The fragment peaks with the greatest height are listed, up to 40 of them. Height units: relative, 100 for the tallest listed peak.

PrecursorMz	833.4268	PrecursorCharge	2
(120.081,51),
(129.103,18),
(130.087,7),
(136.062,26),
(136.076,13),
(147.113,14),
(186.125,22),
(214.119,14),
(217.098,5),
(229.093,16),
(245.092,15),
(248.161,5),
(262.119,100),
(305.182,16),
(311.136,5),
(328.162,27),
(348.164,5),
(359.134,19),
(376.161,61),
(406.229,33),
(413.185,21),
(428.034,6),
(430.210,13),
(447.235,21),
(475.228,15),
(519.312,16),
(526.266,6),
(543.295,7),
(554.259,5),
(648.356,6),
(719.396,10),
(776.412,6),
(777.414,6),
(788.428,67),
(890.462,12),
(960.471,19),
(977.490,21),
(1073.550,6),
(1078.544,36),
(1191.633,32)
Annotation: 147.113 [y1] | 248.161 [y2] | 305.182 [y3] | 406.229 [y4] | 519.312 [y5] | 648.356 [y6] | 719.396 [y7] | 776.412 [y8] | 890.462 [y9] | 977.490 [y10] | 1078.544 [y11] | 1191.633 [y12] | 262.119 [b2] | 376.161 [b3] | 475.228 [b4] | 129.103 [y1-H2O] | 130.087 [y1-NH3] | 960.471 [y10-NH3] | 245.092 [b2-NH3] | 359.134 [b3-NH3] | 348.164 [a3] | 447.235 [a4] | 186.125 [int. NV-CO] | 214.119 [int. NV] | 229.093 [int. NN] | 328.162 [int. NNV] | 120.081 [Imm-F]
Candidate peptides:
* FNNVLTSNGAEITGTK (0.99)
Modified residues: none | Elemental formula: C71H116N20O26 | Calculated mass: 1664.8370 Da | Intensity explained: 77% | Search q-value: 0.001 | Protein: Small ribosomal subunit protein bS6 (rpsF, P21468) | Protein positions: 26-41 | Order not fixed by the main ion series: F1-N2

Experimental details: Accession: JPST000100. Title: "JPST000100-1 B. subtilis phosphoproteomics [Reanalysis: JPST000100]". The sample comes from Bacillus subtilis. Recorded for this sample: extract: phosphopeptide enrichment. Digestion enzyme: trypsin. Note that the instrument was TripleTOF 5600.